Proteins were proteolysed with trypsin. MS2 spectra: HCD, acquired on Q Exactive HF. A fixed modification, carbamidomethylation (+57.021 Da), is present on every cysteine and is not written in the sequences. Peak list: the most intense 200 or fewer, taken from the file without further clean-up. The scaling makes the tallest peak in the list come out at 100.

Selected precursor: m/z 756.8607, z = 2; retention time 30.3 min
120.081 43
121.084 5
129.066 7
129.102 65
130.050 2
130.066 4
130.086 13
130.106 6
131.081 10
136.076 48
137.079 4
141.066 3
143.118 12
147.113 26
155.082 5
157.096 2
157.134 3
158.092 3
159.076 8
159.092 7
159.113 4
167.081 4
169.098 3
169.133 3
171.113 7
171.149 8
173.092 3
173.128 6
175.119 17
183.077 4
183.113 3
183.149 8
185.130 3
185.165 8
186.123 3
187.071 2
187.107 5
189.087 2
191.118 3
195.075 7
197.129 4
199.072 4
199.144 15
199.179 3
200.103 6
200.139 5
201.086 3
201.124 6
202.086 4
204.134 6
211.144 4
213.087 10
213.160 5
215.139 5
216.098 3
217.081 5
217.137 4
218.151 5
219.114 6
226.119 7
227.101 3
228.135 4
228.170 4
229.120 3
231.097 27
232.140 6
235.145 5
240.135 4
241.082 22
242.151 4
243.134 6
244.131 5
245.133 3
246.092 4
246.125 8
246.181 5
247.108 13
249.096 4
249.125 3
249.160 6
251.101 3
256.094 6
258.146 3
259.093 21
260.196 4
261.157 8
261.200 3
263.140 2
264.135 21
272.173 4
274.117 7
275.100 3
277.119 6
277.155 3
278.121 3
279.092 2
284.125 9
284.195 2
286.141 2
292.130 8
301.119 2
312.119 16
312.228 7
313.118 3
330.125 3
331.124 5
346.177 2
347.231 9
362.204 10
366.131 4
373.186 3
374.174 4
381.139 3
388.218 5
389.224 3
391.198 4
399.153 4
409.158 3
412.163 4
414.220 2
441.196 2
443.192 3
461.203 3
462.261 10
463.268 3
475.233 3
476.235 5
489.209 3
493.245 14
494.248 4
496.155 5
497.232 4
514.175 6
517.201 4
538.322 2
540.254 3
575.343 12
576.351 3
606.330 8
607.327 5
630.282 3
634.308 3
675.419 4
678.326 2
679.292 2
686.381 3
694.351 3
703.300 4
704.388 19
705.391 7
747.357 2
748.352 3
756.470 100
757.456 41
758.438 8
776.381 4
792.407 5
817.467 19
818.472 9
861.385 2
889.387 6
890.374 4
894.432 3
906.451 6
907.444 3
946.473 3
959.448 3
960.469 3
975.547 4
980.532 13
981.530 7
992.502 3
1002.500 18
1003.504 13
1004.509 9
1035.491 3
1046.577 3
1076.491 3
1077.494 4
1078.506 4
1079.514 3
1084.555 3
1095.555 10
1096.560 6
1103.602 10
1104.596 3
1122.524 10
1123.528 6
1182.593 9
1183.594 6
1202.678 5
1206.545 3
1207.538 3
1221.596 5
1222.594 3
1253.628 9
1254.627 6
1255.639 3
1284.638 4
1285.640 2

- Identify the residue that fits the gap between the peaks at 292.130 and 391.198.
  Delta = 99.068; match: valine (V) (residue mass 99.068).

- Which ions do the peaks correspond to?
  129.10 is y1-H2O, 136.08 is imm. Y, 147.11 is y1, 264.14 is a2, 493.25 is y4, 130.09 is y1-NH3, 362.20 is y3, 1122.52 is y9, 261.16 is y2, 292.13 is b2, 606.33 is y5, 159.09 is imm. W, 274.12 is b2-H2O, 906.45 is y7, 889.39 is b7-H2O, 1123.53 is y9 M+1, 1221.60 is y10, 244.13 is y2-NH3, 331.12 is int. SEN, 607.33 is y5 M+1, 792.41 is y6, 494.25 is y4 M+1, 890.37 is b7-NH3, 391.20 is b3, 137.08 is imm. Y M+1, 703.30 is b6-H2O, 374.17 is b3-NH3, 373.19 is b3-H2O, 1222.59 is y10 M+1, 1035.49 is y8, 748.35 is p-NH3 2+, 313.12 is int. SEN-H2O, 275.10 is b2-NH3, 475.23 is y4-H2O, 461.20 is b4-NH3

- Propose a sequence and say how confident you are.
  {"QYVSENWIMTNK": "firm"}
Probable second peptide in the scan: VVIVGASNVGSAVLTK [z=2] - 199.14 is b2, 312.23 is b3, 975.55 is y10, 1103.60 is y12, 1202.68 is y13